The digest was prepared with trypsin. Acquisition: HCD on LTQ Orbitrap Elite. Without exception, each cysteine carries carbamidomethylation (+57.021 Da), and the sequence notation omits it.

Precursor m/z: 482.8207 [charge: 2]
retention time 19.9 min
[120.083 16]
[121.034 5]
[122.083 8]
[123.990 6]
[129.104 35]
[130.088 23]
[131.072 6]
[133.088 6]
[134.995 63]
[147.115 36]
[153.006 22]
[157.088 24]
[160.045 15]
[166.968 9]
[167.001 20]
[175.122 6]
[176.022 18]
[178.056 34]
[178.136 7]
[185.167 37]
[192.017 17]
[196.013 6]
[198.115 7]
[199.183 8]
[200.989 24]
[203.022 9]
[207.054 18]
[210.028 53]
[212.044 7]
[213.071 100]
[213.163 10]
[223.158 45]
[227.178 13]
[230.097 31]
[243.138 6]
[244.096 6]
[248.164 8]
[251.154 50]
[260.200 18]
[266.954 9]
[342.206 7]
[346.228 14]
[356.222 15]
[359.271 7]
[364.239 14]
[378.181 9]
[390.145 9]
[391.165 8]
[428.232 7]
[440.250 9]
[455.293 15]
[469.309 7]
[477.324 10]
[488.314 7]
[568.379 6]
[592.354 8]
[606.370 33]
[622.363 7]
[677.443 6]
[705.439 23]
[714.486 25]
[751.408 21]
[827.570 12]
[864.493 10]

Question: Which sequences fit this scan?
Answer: HLLIEVIK
Probability correct: 0.90
Runners-up: none in contention

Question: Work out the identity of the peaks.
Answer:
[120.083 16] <?>
[121.034 5] <?>
[122.083 8] <?>
[123.990 6] <?>
[129.104 35] <y1-H2O>
[130.088 23] <y1-NH3>
[131.072 6] <?>
[133.088 6] <?>
[134.995 63] <?>
[147.115 36] <y1>
[153.006 22] <?>
[157.088 24] <?>
[160.045 15] <?>
[166.968 9] <?>
[167.001 20] <?>
[175.122 6] <?>
[176.022 18] <?>
[178.056 34] <?>
[178.136 7] <?>
[185.167 37] <?>
[192.017 17] <?>
[196.013 6] <?>
[198.115 7] <?>
[199.183 8] <?>
[200.989 24] <?>
[203.022 9] <?>
[207.054 18] <?>
[210.028 53] <?>
[212.044 7] <?>
[213.071 100] <?>
[213.163 10] <?>
[223.158 45] <a2>
[227.178 13] <?>
[230.097 31] <?>
[243.138 6] <?>
[244.096 6] <?>
[248.164 8] <?>
[251.154 50] <b2>
[260.200 18] <y2>
[266.954 9] <?>
[342.206 7] <?>
[346.228 14] <b3-H2O>
[356.222 15] <int. LIE>
[359.271 7] <y3>
[364.239 14] <b3>
[378.181 9] <?>
[390.145 9] <?>
[391.165 8] <?>
[428.232 7] <?>
[440.250 9] <?>
[455.293 15] <int. LIEV>
[469.309 7] <int. LLIE>
[477.324 10] <b4>
[488.314 7] <y4>
[568.379 6] <?>
[592.354 8] <?>
[606.370 33] <b5>
[622.363 7] <?>
[677.443 6] <a6>
[705.439 23] <b6>
[714.486 25] <y6>
[751.408 21] <?>
[827.570 12] <y7>
[864.493 10] <?>
Apparently also in the isolation window: VLENFLTK/2 at m/z 482.29, with b2 213.163, y2 248.164, b3 342.206, y5 622.363, y6 751.408, y7 864.493